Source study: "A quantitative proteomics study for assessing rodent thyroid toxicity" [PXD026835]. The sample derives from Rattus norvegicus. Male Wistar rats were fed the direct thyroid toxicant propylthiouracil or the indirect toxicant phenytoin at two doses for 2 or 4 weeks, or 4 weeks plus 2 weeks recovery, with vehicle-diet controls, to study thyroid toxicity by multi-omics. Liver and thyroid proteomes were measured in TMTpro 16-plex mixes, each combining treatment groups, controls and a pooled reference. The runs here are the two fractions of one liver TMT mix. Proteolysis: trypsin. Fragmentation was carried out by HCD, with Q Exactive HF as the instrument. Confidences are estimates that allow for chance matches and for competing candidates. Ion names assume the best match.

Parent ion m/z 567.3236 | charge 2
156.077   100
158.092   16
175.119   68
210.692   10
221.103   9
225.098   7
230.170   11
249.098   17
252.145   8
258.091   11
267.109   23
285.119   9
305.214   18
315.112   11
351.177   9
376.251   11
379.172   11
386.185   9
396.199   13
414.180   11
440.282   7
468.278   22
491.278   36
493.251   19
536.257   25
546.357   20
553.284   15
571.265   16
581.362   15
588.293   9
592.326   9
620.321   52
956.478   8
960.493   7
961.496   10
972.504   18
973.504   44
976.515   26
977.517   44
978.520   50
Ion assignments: 175.119 -> y1, 553.284 -> y5, 468.278 -> b1, 581.362 -> b2, 158.092 -> y1-17, 536.257 -> y5-17, 440.282 -> a1, 379.172 -> int PGSH, 305.214 -> intact tag
Call: (tmtpro)-YLPGSHR
Certainty: 0.85
Calculated monoisotopic mass: 1132.6314 Da; Error: +1.1 ppm; Explained intensity: 23%; Cleavages seen: 3 of 6; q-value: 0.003; From protein: Cytochrome P450 2E1 (Cyp2e1, P05182); Location: 227-233; Measured neutral mass: 1132.633 Da; Order not shown by the fragments: P3-H6